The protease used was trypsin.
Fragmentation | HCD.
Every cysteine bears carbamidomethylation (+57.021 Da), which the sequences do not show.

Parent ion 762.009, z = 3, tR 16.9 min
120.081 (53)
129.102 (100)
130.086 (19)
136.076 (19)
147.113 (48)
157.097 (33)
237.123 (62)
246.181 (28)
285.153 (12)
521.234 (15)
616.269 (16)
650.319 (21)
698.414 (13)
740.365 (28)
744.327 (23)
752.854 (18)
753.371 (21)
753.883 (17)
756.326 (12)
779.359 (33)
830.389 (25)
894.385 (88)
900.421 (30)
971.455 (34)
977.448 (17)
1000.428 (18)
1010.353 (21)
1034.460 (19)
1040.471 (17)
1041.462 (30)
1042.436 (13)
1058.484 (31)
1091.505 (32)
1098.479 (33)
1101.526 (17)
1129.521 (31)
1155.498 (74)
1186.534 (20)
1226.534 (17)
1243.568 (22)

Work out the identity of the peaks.
147.113,y1
246.181,y2
650.319,y5
779.359,y6
894.385,y7
1041.462,y8
521.234,y8 2+
1098.479,y9
1155.498,y10
1226.534,y11
1000.428,y18 2+
157.097,b2
285.153,b3
900.421,b8
971.455,b9
1058.484,b10
1129.521,b11
1186.534,b12
1243.568,b13
130.086,y1-NH3
830.389,y7-CH4SO
1091.505,y10-CH4SO
1040.471,b10-H2O
744.327,b15-H2O 2+
129.102,a2
1101.526,a11
756.326,precursor-NH3 3+
120.081,imm. F

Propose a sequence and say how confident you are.
GVQTDRQDASAGGFDEM(ox)QEVK
Match confidence: high, 99%

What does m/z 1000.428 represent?
m/z 1000.428 is identified as y18 2+, representing the last 18 residues (TDRQDASAGGFDEMQEVK), charge 2+.

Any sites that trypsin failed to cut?
1: after R6.